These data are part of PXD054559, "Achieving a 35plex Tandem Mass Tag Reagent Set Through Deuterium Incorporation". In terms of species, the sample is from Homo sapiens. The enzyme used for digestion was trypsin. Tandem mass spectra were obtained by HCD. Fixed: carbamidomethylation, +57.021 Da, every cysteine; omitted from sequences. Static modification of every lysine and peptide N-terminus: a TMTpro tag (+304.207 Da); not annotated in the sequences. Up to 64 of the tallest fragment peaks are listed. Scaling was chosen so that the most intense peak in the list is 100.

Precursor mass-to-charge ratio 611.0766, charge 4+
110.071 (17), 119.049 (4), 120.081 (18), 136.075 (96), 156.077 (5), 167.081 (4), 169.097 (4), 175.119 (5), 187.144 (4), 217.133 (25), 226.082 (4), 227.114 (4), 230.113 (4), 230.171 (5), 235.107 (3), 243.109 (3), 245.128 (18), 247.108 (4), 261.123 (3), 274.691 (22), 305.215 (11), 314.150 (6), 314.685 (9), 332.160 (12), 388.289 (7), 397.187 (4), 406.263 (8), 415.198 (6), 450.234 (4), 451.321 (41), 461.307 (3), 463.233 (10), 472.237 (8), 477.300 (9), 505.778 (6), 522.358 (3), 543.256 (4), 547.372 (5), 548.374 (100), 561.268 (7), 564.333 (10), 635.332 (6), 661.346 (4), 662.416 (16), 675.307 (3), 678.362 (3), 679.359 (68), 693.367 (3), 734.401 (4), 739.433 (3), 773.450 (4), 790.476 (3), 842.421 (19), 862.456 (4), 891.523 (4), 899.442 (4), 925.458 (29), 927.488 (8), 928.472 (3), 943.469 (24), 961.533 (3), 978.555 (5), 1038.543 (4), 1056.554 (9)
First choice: TASDYTLYPFSTQNPK, near certain
Mods: only the fixed ones
Chemical formula: C99[13C]14H171N21[15N]4O34
Monoisotopic mass: 2440.2771 Da
Precursor mass error: +0.1 ppm
Backbone bonds with an ion: 13 of 15
Precursor neutral mass: 2440.277 Da
Specificity: one end was not made by the enzyme
Residues whose order the peaks leave open: Y8-F10
Peak assignments: imm. F (120.081), imm. Y (136.075), internal PF-CO (217.133), internal TQ (230.113), internal FS (235.107), internal QN (243.109), internal PF (245.128), internal YP (261.123), y2++ (274.691), tag ion (305.215), internal PFS-H2O (314.150), internal PFS (332.160), b1 (406.263), y1 (451.321), b2 (477.300), y2 (548.374), internal PFSTQ (561.268), b3 (564.333), b4-H2O (661.346), y3 (662.416), internal PFSTQN (675.307), b4 (679.359), y9++ (693.367), y4-NH3 (773.450), y4 (790.476), b5 (842.421), y5 (891.523), b6-H2O (925.458), b6 (943.469), y6-NH3 (961.533), y6 (978.555), b7-H2O (1038.543), b7 (1056.554)